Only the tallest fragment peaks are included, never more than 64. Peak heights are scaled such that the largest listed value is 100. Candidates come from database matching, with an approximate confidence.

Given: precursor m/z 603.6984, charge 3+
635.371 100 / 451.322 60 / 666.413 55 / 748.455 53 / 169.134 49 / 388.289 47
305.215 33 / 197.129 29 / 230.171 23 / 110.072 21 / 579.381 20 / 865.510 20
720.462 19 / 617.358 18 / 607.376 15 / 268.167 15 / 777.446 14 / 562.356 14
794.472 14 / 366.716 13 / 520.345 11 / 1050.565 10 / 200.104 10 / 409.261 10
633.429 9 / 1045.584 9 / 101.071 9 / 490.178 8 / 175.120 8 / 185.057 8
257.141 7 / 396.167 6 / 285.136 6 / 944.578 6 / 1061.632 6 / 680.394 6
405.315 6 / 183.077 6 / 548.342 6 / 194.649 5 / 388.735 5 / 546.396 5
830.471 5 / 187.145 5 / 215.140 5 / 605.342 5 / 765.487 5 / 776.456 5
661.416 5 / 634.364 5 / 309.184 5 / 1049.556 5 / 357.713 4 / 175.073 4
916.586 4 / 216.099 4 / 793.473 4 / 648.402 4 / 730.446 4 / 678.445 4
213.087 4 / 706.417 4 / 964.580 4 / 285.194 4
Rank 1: (tmtpro)-RTWAGQGPSLK(tmtpro) - speculative
Identified fragments: [(101.071, "imm. Q"), (305.215, "cleaved tag"), (451.322, "y1"), (546.396, "y2-H2O"), (562.356, "b2"), (633.429, "y3-H2O"), (730.446, "b3-H2O"), (748.455, "b3"), (1061.632, "y8")]

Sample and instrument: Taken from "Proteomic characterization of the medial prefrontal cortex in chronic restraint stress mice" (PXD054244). The sample under study is from Mus musculus. Proteolysis: trypsin. Data acquired on Orbitrap Fusion Lumos.